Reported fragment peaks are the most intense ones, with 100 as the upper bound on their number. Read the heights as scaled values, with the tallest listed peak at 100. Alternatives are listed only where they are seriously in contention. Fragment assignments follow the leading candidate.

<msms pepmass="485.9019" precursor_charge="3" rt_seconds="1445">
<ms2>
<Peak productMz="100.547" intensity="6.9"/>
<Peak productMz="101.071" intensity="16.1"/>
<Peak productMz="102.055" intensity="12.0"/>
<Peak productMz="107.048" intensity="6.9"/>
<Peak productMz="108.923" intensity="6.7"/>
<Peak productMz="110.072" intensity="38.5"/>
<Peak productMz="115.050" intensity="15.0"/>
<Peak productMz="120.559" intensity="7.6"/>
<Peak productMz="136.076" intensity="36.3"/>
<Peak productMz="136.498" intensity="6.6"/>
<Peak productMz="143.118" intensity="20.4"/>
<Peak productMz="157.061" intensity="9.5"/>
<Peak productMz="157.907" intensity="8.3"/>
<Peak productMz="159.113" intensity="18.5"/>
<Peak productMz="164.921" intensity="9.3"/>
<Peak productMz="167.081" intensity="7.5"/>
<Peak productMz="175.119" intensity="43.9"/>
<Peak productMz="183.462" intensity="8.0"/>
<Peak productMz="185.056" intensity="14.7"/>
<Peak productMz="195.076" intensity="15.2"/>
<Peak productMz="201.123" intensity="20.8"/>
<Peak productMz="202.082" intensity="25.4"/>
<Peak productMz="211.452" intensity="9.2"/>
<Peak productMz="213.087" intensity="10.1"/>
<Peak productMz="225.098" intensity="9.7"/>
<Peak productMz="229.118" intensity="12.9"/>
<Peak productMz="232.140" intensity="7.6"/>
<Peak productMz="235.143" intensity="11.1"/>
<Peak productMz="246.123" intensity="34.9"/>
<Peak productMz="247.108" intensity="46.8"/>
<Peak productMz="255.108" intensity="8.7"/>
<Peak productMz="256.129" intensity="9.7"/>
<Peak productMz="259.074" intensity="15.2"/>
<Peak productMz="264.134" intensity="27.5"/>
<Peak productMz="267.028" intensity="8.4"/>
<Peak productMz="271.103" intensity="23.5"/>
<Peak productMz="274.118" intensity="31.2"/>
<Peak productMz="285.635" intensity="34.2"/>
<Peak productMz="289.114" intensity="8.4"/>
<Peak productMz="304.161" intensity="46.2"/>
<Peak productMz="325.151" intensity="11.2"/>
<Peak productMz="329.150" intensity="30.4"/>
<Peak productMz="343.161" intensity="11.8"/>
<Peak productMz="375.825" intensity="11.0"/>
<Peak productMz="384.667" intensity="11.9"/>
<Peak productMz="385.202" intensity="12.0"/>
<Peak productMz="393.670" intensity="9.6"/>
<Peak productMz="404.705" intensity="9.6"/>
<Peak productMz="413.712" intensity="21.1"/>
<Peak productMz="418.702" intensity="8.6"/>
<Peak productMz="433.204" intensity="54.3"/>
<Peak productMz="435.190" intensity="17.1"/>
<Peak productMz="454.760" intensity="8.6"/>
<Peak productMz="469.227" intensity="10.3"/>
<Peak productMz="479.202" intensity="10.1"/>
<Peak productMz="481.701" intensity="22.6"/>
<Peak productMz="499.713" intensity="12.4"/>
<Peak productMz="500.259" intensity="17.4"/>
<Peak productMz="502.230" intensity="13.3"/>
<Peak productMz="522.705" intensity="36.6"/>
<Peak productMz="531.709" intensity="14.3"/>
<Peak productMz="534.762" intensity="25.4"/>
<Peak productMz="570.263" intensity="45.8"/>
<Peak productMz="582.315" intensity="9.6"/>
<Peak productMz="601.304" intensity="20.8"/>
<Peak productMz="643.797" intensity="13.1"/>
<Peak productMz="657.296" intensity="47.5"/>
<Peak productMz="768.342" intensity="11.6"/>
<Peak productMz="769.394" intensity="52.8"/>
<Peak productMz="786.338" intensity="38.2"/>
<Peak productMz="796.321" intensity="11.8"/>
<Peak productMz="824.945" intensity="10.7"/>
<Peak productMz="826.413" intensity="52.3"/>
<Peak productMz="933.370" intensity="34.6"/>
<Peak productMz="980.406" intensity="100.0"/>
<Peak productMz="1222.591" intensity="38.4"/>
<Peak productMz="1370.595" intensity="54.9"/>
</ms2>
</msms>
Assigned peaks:
ion	m/z
Q immonium	101.07
H immonium	110.07
y1	175.12
b2-NH3	185.06
b2	202.08
b3-H2O	271.10
b3	289.11
y7²⁺	385.20
y8-H2O²⁺	404.71
y8²⁺	413.71
y9-NH3²⁺	469.23
y4	500.26
b6	502.23
y11²⁺	534.76
y5	601.30
y7	769.39
y8	826.41
Possible identities:
- SNSVGGQGPATSHTR: firm
Monoisotopic mass: 1454.6862 Da; Share of listed intensity explained: 25%; Cleavages seen: 9 of 14; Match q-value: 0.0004; Observed mass: 1454.684 Da; Residues whose order the peaks leave open: S1-N2, P9-A10, S12-T14
Probable second peptide in the scan: QYVEM(+15.99)ESHEER/3 at m/z 484.87, with y2 304.16, y3 433.20, y4 570.26, y5 657.30, y6 786.34, b6 796.32, y7 933.37

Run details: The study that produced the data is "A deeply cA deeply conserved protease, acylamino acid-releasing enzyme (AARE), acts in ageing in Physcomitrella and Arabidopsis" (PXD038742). The study examines the role of acylamino acid-releasing enzymes (AARE), proteases acting on oxidized proteins, in plant ageing in the moss Physcomitrella and in Arabidopsis. Proteomics here covers immunoprecipitations of Citrine-tagged PpAARE isoforms from Physcomitrella protonema to identify the tagged protein and its interaction partners, including other AARE isoforms. Sample details: organism: Physcomitrella patens. The protease here was trypsin. The instrument was Q Exactive.